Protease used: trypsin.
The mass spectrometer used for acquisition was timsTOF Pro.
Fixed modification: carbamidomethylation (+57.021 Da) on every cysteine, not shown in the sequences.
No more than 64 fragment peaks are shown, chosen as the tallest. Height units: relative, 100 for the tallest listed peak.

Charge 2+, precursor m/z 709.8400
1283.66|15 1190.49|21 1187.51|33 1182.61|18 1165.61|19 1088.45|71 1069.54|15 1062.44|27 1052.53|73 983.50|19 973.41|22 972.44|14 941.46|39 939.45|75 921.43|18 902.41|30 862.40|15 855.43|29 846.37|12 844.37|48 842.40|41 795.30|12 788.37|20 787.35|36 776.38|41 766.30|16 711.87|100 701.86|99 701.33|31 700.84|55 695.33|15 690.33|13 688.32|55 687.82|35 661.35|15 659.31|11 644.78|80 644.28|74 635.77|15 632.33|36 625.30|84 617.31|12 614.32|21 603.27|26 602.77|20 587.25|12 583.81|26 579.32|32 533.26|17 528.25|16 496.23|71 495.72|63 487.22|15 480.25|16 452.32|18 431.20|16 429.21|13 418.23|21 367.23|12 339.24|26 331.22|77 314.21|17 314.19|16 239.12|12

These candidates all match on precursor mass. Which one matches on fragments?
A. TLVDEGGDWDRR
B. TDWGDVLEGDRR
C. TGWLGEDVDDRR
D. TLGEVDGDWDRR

Chosen: A (TLVDEGGDWDRR). Matched ions (b and y): 9 for A, 6 for B, 4 for C and 7 for D.

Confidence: high
Peak annotations: 314.19 -> y2-NH3+ | 314.21 -> b3+ | 331.22 -> y2+ | 431.20 -> y7++ | 495.72 -> y8++ | 496.23 -> y8++ isotope | 602.77 -> y10++ | 614.32 -> y4-H2O+ | 632.33 -> y4+ | 659.31 -> y11++ | 701.33 -> prec-NH3++ | 787.35 -> b8+ | 844.37 -> y7-NH3+ | 972.44 -> y8-H2O+ | 1088.45 -> b10+ | 1187.51 -> y10-NH3+